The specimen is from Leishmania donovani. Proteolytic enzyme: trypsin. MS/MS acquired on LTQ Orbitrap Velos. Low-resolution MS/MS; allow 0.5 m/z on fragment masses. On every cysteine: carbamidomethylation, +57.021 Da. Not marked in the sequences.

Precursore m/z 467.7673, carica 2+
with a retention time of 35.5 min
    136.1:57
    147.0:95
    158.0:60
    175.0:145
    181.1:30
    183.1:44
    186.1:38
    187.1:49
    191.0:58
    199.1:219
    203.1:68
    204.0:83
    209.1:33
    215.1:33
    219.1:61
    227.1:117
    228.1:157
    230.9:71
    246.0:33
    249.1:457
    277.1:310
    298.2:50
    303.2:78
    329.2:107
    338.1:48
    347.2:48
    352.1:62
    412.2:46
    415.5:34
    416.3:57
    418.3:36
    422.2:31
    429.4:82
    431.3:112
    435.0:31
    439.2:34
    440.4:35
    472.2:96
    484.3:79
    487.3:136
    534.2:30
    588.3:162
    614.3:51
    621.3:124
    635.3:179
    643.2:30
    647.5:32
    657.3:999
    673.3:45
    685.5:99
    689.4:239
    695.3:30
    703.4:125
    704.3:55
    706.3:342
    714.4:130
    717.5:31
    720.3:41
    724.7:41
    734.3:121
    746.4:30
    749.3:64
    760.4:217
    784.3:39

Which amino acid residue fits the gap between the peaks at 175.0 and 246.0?
The gap amounts to 71.0; the matching residue is alanine (A) at residue mass 71.0.

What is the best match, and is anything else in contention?
1. SSATTAIVGK: firm

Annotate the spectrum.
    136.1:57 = none
    147.0:95 = y1+ or a2+
    158.0:60 = none
    175.0:145 = b2+
    181.1:30 = none
    183.1:44 = none
    186.1:38 = y2-H2O+
    187.1:49 = y2-NH3+
    191.0:58 = none
    199.1:219 = none
    203.1:68 = none
    204.0:83 = y2+
    209.1:33 = none
    215.1:33 = none
    219.1:61 = none
    227.1:117 = none
    228.1:157 = b3-H2O+
    230.9:71 = none
    246.0:33 = b3+
    249.1:457 = none
    277.1:310 = none
    298.2:50 = none
    303.2:78 = y3+
    329.2:107 = b4-H2O+
    338.1:48 = none
    347.2:48 = b4+
    352.1:62 = none
    412.2:46 = none
    415.5:34 = none
    416.3:57 = y4+
    418.3:36 = none
    422.2:31 = none
    429.4:82 = none
    431.3:112 = none
    435.0:31 = none
    439.2:34 = none
    440.4:35 = none
    472.2:96 = none
    484.3:79 = none
    487.3:136 = y5+
    534.2:30 = none
    588.3:162 = y6+
    614.3:51 = b7-H2O+
    621.3:124 = none
    635.3:179 = none
    643.2:30 = none
    647.5:32 = none
    657.3:999 = none
    673.3:45 = none
    685.5:99 = none
    689.4:239 = y7+
    695.3:30 = none
    703.4:125 = none
    704.3:55 = none
    706.3:342 = none
    714.4:130 = none
    717.5:31 = none
    720.3:41 = none
    724.7:41 = none
    734.3:121 = none
    746.4:30 = none
    749.3:64 = none
    760.4:217 = y8+
    784.3:39 = none

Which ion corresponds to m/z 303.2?
The identity of the m/z 303.2 peak is y3+: the last 3 residues (VGK), charge 1+.